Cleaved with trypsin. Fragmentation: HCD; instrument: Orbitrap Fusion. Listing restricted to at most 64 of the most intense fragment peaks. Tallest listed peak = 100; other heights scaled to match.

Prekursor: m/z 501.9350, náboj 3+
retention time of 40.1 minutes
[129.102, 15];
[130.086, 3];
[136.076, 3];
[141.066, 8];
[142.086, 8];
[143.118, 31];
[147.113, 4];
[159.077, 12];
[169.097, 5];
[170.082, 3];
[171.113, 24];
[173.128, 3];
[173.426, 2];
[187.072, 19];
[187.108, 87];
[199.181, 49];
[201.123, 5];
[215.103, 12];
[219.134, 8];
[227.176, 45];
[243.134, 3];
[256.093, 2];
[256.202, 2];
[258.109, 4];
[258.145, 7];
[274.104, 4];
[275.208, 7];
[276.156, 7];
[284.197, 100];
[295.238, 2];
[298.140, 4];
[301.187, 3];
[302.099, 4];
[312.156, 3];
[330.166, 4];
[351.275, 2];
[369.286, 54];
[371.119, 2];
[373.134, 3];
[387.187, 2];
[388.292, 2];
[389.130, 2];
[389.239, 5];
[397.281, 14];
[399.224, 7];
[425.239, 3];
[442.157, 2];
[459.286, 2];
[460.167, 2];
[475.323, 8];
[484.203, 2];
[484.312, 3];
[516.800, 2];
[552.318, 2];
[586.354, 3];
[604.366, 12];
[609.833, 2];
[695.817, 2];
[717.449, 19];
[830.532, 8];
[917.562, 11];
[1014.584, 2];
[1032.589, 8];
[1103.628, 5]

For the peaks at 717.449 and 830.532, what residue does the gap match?
The distance between the peaks is 113.083, which fits the residue mass of leucine or isoleucine (L/I), 113.084.

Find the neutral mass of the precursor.
1502.783 Da, from (m/z − 1.00728) × 3.

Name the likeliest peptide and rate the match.
DVADADSLIESLKK 99%

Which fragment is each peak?
147.113 y1 +K
275.208 y2 +K
388.292 y3 +L
475.323 y4 +S
604.366 y5 +E
717.449 y6 +I
830.532 y7 +L
917.562 y8 +S
459.286 y8++
1032.589 y9 +D
516.800 y9++
1103.628 y10 +A
552.318 y10++
609.833 y11++ +D
215.103 b2 +DV
129.102 y1-H2O
130.086 y1-NH3
586.354 y5-H2O
1014.584 y9-H2O
187.108 a2
258.145 a3
256.093 internal-ADS-H2O
258.109 internal-ADA
274.104 internal-ADS
302.099 internal-DAD
312.156 internal-IES-H2O
330.166 internal-IES
373.134 internal-ADAD
387.187 internal-ADSL
389.130 internal-DADS

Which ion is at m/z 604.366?
The peak at m/z 604.366 is the ion y5, which here means the last 5 residues (ESLKK), charge 1+.